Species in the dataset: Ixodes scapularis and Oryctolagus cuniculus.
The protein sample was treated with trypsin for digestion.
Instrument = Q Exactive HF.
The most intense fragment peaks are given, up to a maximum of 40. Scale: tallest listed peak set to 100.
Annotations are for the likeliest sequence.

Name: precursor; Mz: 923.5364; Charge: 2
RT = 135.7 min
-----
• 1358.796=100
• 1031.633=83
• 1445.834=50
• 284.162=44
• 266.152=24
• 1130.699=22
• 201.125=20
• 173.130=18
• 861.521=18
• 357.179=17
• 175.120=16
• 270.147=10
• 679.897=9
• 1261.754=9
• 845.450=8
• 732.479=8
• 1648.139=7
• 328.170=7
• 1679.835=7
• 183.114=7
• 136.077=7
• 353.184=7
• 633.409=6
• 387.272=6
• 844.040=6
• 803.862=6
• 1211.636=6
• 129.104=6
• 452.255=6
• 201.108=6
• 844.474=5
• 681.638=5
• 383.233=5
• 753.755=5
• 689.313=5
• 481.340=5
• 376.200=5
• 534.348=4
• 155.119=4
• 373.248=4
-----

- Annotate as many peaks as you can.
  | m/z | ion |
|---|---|
| 175.120 | y1 |
| 387.272 | y3 |
| 534.348 | y4 |
| 633.409 | y5 |
| 732.479 | y6 |
| 861.521 | y7 |
| 1031.633 | y9 |
| 1130.699 | y10 |
| 1261.754 | y11 |
| 1358.796 | y12 |
| 679.897 | y12^2 |
| 1445.834 | y13 |
| 201.125 | b2 |
| 183.114 | b2-H2O |
| 284.162 | b3-H2O |
| 383.233 | b4-H2O |
| 173.130 | a2 |
| 328.170 | int. PMV |

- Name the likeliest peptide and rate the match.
  ISTVSPMVGLEVVFLVR, very strong

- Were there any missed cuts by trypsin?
  None were missed.